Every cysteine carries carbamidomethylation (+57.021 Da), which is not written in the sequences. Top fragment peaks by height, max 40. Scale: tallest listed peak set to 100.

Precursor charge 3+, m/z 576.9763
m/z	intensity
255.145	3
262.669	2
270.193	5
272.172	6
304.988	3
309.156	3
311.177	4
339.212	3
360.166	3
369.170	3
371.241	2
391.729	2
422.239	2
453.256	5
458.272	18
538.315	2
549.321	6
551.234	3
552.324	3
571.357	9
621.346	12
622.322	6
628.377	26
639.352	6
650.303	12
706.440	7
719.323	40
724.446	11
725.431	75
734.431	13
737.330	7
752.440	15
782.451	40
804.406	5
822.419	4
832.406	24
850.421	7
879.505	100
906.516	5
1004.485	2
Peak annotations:
| m/z | ion |
|---|---|
| 255.15 | y2-NH3 |
| 270.19 | b2 |
| 272.17 | y2 |
| 309.16 | internal-PGPG |
| 339.21 | b3-H3PO4 |
| 360.17 | b6-H2O^2 |
| 369.17 | b6^2 |
| 371.24 | y3 |
| 391.73 | y8^2 |
| 422.24 | internal-PGPGL |
| 453.26 | b4-H3PO4 |
| 458.27 | y4 |
| 551.23 | b4 |
| 552.32 | b5-H3PO4 |
| 571.36 | y5 |
| 628.38 | y6 |
| 639.35 | b6-H3PO4 |
| 650.30 | b5 |
| 719.32 | b6-H2O |
| 725.43 | y7 |
| 737.33 | b6 |
| 752.44 | b7-H3PO4 |
| 782.45 | y8 |
| 822.42 | a7 |
| 832.41 | b7-H2O |
| 850.42 | b7 |
| 879.51 | y9 |
| 906.52 | b9-H3PO4 |
| 1004.49 | b9 |
Assignment: RLS[+79.9663]NVSLPGPGLSVPR
Reliability: strong, 90%
Close rivals: none found
PTMs: phosphorylation on S3
Calculated monoisotopic mass: 1727.9084 Da
Explained intensity: 86%
Bonds covered: 12 of 15

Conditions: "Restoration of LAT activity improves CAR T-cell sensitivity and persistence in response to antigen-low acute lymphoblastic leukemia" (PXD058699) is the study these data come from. Taxon: Homo sapiens. Digestion of the proteins employed trypsin. Acquired on Q Exactive HF-X. The software merged each recognised isotope cluster into one peak at charge 1.